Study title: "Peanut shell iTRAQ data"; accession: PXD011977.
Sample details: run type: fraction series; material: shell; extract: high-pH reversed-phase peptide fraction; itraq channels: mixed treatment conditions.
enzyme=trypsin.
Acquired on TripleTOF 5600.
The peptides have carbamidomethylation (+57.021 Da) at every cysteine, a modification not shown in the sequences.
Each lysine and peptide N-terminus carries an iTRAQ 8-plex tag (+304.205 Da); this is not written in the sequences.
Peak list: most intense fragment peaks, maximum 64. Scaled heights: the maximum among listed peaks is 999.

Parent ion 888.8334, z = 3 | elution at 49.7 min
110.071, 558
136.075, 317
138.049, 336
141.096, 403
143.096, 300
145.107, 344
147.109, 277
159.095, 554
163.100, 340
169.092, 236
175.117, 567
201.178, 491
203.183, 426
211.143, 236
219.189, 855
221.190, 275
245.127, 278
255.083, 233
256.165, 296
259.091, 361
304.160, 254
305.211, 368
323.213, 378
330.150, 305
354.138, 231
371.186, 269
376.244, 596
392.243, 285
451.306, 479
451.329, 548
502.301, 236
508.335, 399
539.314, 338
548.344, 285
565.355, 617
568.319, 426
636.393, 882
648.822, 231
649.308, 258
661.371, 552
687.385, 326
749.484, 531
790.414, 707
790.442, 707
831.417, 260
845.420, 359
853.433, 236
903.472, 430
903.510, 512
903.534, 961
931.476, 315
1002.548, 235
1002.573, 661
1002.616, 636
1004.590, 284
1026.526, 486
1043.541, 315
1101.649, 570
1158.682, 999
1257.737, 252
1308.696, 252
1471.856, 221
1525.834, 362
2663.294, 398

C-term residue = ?
Lysine [K].

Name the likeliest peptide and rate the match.
ALGDELVVGVVSDDEIIANK (99%)

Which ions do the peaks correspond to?
565.355 y(2)
636.393 y(3)
749.484 y(4)
1308.696 y(9)
376.244 b(1)
661.371 b(4)
790.414 b(5)
903.510 b(6)
1002.573 b(7)
1101.649 b(8)
1158.682 b(9)
1257.737 b(10)
548.344 y(2)-NH3
256.165 int(VVG)
305.211 intact tag